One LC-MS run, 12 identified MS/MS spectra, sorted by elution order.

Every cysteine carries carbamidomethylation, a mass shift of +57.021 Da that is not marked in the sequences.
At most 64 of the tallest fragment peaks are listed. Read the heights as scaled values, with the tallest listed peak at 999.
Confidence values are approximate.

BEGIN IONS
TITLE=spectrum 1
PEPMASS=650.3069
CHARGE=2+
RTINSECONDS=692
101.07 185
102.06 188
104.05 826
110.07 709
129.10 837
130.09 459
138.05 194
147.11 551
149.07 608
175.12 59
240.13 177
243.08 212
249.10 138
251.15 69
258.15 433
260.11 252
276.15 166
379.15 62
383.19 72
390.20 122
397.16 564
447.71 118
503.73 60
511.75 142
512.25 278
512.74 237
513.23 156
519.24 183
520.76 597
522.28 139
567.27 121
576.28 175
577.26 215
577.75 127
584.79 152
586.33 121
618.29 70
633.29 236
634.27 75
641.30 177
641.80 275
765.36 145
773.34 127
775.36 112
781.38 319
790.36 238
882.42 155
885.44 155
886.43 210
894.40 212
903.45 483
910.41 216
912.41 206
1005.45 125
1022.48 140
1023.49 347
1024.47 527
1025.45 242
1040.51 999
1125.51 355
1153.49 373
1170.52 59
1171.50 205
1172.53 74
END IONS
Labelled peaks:
101.07  imm. Q
102.06  imm. E
104.05  imm. M
110.07  imm. H
129.10  y1-H2O
130.09  y1-NH3
147.11  y1
243.08  b2-NH3
251.15  int. HL
258.15  y2-H2O
260.11  b2
276.15  y2
379.15  b3-H2O
390.20  y3
397.16  b3
503.73  b8-H2O(2+)
511.75  y8-H2O(2+)
512.25  y8-NH3(2+)
512.74  b8(2+)
519.24  y4
520.76  y8(2+)
522.28  int. HLRD
576.28  y9-NH3(2+)
577.26  b9(2+)
584.79  y9(2+)
634.27  y5
641.30  prec-H2O(2+)
641.80  prec-NH3(2+)
773.34  y6-NH3
781.38  b6
790.36  y6
882.42  a7
885.44  y7-H2O
886.43  y7-NH3
903.45  y7
910.41  b7
1023.49  y8-NH3
1024.47  b8
1040.51  y8
1125.51  a9
1153.49  b9
Peptide call: MQHLRDENEK, 0.99
Elemental formula: C52H86N18O19S
Cleavages seen: 9 of 9

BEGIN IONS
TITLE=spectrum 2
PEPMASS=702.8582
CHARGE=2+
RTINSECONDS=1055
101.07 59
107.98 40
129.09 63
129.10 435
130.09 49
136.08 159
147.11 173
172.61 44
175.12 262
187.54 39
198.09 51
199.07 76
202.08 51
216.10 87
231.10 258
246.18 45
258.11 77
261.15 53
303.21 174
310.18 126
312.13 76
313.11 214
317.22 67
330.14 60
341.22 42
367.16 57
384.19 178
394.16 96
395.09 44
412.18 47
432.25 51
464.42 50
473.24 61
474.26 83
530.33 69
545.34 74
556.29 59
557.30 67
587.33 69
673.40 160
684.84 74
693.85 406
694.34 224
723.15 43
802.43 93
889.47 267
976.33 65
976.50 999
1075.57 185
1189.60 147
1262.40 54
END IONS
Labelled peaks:
101.07  a1
175.12  y1
198.09  b2-H2O
199.07  b2-NH3
202.08  int. SN
216.10  b2
258.11  int. EQ
303.21  y2
312.13  b3-H2O
313.11  b3-NH3
330.14  b3
412.18  b4-NH3
432.25  y3
545.34  y4
673.40  y5
693.85  prec-H2O(2+)
694.34  prec-NH3(2+)
802.43  y6
889.47  y7
976.50  y8
1075.57  y9
1189.60  y10
Peptide call: QSNVSSEQIEKR, 0.99
Elemental formula: C56H97N19O23
Cleavages seen: 10 of 11

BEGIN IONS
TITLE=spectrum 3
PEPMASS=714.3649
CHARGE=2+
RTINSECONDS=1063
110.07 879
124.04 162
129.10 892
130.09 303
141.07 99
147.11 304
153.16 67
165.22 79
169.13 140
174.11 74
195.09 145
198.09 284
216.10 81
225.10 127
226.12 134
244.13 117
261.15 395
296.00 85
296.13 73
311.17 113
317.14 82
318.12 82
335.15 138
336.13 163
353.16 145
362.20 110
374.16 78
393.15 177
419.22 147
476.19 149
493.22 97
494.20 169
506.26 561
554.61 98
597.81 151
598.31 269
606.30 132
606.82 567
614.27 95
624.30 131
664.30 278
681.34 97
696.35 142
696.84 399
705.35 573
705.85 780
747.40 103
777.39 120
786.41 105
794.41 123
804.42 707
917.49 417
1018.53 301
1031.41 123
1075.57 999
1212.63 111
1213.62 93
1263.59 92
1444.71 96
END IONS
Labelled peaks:
110.07  imm. H
129.10  y1-H2O
130.09  y1-NH3
147.11  y1
195.09  int. HG
198.09  b2-H2O
216.10  b2
225.10  int. SH
244.13  y2-NH3
261.15  y2
296.13  int. HGT
335.15  b3-H2O
336.13  b3-NH3
353.16  b3
362.20  y3
393.15  b4-NH3
419.22  y4
493.22  b5-H2O
494.20  b5-NH3
506.26  y5
597.81  y12-H2O(2+)
598.31  y12-NH3(2+)
606.30  b6-H2O
606.82  y12(2+)
624.30  b6
664.30  b7-NH3
681.34  b7
705.35  prec-H2O(2+)
705.85  prec-NH3(2+)
747.40  y7
777.39  b8-NH3
786.41  y8-H2O
794.41  b8
804.42  y8
917.49  y9
1018.53  y10
1075.57  y11
1212.63  y12
1263.59  b13-H2O
Peptide call: QSHGTIGLQSGTNK, 0.99
Elemental formula: C58H98N20O22
Cleavages seen: 12 of 13

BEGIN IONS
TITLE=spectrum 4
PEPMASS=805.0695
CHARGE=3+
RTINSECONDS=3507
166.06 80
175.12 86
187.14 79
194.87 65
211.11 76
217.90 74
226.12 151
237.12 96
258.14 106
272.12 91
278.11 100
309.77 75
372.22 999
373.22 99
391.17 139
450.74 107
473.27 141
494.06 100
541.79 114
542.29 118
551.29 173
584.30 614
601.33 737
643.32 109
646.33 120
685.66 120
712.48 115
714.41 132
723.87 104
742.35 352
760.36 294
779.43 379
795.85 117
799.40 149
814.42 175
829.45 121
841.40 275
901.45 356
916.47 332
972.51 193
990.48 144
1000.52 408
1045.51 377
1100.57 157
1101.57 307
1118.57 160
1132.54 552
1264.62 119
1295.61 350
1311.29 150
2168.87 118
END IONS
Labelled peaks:
226.12  b2
258.14  y2-NH3
372.22  y3
450.74  b9-H2O(2+)
473.27  y4
551.29  b11-NH3(2+)
584.30  y6-NH3
601.33  y6
646.33  b6-NH3
714.41  y7
799.40  prec-NH3(3+)
814.42  b8-NH3
829.45  y8
841.40  b16-H2O(2+)
901.45  b9-NH3
916.47  y9
1000.52  b10-NH3
1045.51  y10
1100.57  b11-H2O
1101.57  b11-NH3
1118.57  b11
1132.54  y11
1264.62  b12-NH3
1295.61  y12
Peptide call: QPPRPSPASVTYSESDIGATPQK, 0.90
Elemental formula: C104H165N29O37
Cleavages seen: 10 of 22

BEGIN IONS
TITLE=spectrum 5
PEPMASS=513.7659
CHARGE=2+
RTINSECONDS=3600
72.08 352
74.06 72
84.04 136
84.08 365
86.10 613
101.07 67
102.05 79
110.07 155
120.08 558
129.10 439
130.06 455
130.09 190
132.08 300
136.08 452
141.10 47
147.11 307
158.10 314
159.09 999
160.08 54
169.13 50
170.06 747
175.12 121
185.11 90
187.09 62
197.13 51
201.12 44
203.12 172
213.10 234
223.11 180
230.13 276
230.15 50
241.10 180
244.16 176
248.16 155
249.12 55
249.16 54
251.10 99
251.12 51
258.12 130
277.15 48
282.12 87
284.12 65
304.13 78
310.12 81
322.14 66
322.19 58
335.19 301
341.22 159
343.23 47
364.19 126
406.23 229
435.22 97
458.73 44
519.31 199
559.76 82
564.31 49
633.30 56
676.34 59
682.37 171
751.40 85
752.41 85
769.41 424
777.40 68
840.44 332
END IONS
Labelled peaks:
74.06  imm. T
84.08  imm. K-NH3
86.10  imm. L/I
129.10  y1-H2O
130.09  y1-NH3
136.08  imm. Y
147.11  y1
159.09  imm. W
230.13  a2
230.15  y2-H2O
248.16  y2
249.16  int. YL-CO
258.12  b2
277.15  int. YL
304.13  int. ASY-H2O
322.14  int. ASY
335.19  y3
364.19  int. SYL
406.23  y4
435.22  int. ASYL
519.31  y5
682.37  y6
751.40  y7-H2O
769.41  y7
840.44  y8
Peptide call: WASYLASTK, 0.99
Elemental formula: C48H71N11O14
Cleavages seen: 8 of 8

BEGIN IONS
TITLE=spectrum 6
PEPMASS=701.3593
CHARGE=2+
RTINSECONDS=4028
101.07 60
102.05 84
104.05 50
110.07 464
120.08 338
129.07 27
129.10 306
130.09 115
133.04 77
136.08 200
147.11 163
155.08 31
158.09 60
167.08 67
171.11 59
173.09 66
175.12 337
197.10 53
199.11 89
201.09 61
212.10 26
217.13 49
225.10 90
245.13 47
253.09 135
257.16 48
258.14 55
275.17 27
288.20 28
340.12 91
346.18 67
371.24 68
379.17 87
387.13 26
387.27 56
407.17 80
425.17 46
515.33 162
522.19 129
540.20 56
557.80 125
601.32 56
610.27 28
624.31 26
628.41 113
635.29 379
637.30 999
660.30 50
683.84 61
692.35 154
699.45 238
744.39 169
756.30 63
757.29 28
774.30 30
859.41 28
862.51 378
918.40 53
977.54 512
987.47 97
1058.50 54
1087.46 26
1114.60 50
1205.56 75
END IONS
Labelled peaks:
101.07  imm. Q
102.05  a1
110.07  imm. H
136.08  imm. Y
158.09  y1-NH3
173.09  a2
175.12  y1
197.10  int. SH-CO
201.09  b2
225.10  int. SH
253.09  int. HD
288.20  y2
340.12  int. SHD
387.27  y3
407.17  b4-H2O
425.17  b4
515.33  y4
522.19  b5-H2O
540.20  b5
557.80  y9(2+)
601.32  y10(2+)
628.41  y5
692.35  prec-H2O(2+)
699.45  y6
756.30  b7-H2O
774.30  b7
862.51  y7
977.54  y8
1114.60  y9
Peptide call: EASHDYAIQVLR, 0.99
Elemental formula: C61H96N18O20
Cleavages seen: 10 of 11

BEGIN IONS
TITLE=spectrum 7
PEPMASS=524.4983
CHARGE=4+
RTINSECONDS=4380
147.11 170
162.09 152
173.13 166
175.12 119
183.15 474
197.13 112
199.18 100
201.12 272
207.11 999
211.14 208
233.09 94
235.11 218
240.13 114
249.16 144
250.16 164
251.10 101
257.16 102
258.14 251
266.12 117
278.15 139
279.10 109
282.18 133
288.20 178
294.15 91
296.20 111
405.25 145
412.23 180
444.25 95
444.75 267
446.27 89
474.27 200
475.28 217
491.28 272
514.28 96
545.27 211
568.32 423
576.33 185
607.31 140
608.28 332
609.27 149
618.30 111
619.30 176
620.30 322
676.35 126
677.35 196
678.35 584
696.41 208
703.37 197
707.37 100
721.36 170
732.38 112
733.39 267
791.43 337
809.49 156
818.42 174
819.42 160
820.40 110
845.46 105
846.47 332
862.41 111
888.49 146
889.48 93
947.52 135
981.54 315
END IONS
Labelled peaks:
147.11  y1
207.11  a2
235.11  b2
257.16  y2-H2O
258.14  y2-NH3
294.15  int. GVH
405.25  y7(2+)
412.23  y3
491.28  y9(2+)
568.32  y5
576.33  y11(2+)
696.41  y6
809.49  y7
981.54  y9
Peptide call: SFYDSNDDGIGDLKGVHQK, 0.90
Elemental formula: C90H135N25O33
Cleavages seen: 8 of 18

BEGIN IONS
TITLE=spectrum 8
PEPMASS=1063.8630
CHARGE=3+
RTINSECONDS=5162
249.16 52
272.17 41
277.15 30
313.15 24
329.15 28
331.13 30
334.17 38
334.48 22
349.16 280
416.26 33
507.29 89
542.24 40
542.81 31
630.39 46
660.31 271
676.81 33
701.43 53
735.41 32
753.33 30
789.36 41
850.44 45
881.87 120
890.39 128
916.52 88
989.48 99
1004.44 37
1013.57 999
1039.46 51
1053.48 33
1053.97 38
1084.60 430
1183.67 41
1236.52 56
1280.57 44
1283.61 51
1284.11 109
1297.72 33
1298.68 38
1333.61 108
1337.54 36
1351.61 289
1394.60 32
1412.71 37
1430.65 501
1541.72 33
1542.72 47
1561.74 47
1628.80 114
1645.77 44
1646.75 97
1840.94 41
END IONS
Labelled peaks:
313.15  int. PSQ
329.15  int. DNV
416.26  y3
507.29  y9(2+)
542.81  y10(2+)
630.39  y5
701.43  y6
735.41  b7
850.44  b8
916.52  y8
1013.57  y9
1053.48  b20(2+)
1084.60  y10
1183.67  y11
1280.57  b12
1297.72  y12
1333.61  b13-H2O
1351.61  b13
1430.65  b14-H2O
1561.74  b15
1628.80  y15
Peptide call: AKDHLGIDGEDEAPISEDNVAPSQATIIQR, 0.90
Elemental formula: C134H217N39O51
Cleavages seen: 13 of 29

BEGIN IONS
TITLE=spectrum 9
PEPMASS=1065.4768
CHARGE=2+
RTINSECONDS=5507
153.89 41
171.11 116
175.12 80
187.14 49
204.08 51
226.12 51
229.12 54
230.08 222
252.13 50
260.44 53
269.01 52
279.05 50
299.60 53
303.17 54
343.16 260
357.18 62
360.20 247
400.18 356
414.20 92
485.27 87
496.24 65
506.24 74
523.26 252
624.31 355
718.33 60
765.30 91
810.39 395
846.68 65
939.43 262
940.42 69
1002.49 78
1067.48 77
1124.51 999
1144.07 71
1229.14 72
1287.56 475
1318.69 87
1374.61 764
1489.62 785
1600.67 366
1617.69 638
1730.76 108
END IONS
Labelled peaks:
171.11  b2
175.12  y1
229.12  int. DL
230.08  int. ND
303.17  y2
343.16  int. NDL
357.18  int. DLQ
360.20  y3
400.18  b4
496.24  b5-NH3
506.24  y4-NH3
523.26  y4
624.31  y5
810.39  y6
939.43  y7
1067.48  y8
1124.51  y9
1287.56  y10
1374.61  y11
1489.62  y12
1600.67  y13-NH3
1617.69  y13
1730.76  y14
Peptide call: AVNDLQDSYGQEWTYGQR, 0.99
Elemental formula: C92H132N26O33
Cleavages seen: 15 of 17

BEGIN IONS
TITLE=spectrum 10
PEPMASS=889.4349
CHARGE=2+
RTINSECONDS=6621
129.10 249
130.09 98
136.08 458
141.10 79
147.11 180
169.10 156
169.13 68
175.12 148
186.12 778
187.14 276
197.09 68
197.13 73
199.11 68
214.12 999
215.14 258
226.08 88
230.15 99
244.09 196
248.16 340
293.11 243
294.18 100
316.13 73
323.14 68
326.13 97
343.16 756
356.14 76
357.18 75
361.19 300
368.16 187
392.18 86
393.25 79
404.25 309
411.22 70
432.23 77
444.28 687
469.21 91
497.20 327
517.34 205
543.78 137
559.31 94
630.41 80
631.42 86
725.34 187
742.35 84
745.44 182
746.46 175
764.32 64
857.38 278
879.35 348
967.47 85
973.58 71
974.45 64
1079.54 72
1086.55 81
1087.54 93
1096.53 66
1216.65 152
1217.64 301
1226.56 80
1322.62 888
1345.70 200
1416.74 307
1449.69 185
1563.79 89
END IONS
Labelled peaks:
129.10  y1-H2O
130.09  y1-NH3
147.11  y1
169.13  int. PV-CO
186.12  a2
197.09  b2-NH3
197.13  int. PV
214.12  b2
226.08  int. NE-H2O
230.15  y2-H2O
244.09  int. NE
248.16  y2
326.13  b3-NH3
343.16  b3
356.14  int. PEE
357.18  int. NEL
444.28  y4
559.31  y5
764.32  int. PEEFNF
1096.53  y9
1322.62  y11
Peptide call: VNELPEEFNFDPVTK, 0.99
Elemental formula: C81H120N18O27
Cleavages seen: 8 of 14
Probable second peptide in the scan: NVFAQDENIDIIGVTK/2 at m/z 888.46, with b3 361.19, y4 404.25, b4 432.23, y5 517.34, y6 630.41, y7 745.44

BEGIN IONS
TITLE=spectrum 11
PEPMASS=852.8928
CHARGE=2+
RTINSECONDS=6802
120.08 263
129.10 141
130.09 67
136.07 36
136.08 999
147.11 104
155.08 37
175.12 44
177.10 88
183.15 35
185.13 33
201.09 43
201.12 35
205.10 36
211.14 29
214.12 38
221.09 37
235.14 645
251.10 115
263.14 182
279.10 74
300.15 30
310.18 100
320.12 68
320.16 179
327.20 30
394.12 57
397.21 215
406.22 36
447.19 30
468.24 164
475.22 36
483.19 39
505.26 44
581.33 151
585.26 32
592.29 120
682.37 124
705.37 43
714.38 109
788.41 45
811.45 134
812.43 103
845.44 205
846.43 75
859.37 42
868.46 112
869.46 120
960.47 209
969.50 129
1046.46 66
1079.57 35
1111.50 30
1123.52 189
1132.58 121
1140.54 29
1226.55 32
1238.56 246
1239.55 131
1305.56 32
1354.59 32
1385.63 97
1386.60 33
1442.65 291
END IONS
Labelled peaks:
120.08  imm. F
129.10  y1-H2O
130.09  y1-NH3
136.08  imm. Y
147.11  y1
177.10  int. GF-CO
185.13  int. LA
205.10  int. GF
221.09  int. YG
235.14  a2
251.10  int. SY
263.14  b2
279.10  int. DY
310.18  y2
320.12  int. GFD
320.16  b3
394.12  int. DYD
397.21  y3
468.24  y4
483.19  int. YGFD
581.33  y5
682.37  y6
845.44  y7
960.47  y8
1123.52  y9
1238.56  y10
1385.63  y11
1442.65  y12
Peptide call: VYGFDYDYTLASYK, 0.99
Elemental formula: C82H109N15O25
Cleavages seen: 12 of 13

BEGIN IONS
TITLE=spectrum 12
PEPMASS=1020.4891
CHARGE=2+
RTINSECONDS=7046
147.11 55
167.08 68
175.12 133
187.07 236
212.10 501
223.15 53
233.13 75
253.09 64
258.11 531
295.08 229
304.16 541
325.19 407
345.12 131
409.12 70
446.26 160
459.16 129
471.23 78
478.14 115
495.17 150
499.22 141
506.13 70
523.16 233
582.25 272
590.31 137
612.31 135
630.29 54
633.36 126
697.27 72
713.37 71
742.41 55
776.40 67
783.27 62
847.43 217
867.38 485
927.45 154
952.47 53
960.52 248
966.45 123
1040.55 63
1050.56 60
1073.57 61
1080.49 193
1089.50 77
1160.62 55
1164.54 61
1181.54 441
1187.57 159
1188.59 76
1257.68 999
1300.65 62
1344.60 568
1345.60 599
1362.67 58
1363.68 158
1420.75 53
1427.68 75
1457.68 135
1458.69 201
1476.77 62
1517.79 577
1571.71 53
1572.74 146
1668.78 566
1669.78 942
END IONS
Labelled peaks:
147.11  y1
295.08  b2
345.12  b3-CH4SO
409.12  b3
446.26  y4
459.16  b4-CH4SO
495.17  a4
506.13  b4-NH3
523.16  b4
776.40  y7
783.27  b6
847.43  y8
960.52  y9
1160.62  y11
1257.68  y12
1420.75  y13
1517.79  y14
Peptide call: M(+15.99)M(+15.99)NNPYPSILACAVDIAK, 0.90
Elemental formula: C87H142N22O28S3
Cleavages seen: 11 of 17
Probable second peptide in the scan: ADALPNIYTNVGLDYDER/2 at m/z 1019.99, with y1 175.12, b2 187.07, b3 258.11, y2 304.16, y4 582.25, y5 697.27, y7 867.38, y8 966.45, y9 1080.49, y10 1181.54, y11 1344.60, y12 1457.68, y14 1668.78

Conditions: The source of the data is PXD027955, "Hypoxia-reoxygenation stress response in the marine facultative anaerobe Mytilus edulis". Taxon: Mytilus edulis. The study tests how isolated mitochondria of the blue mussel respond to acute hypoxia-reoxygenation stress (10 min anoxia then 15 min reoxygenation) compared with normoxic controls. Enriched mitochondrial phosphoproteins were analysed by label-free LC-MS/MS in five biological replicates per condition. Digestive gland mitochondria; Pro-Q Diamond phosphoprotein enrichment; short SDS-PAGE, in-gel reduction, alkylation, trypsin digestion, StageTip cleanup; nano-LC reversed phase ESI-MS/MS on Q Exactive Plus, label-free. Conditions of this sample: material: digestive gland mitochondria; extract: phosphoprotein enrichment; treatment: hypoxia-reoxygenation (10 min anoxia, 15 min reoxygenation). Protease: trypsin.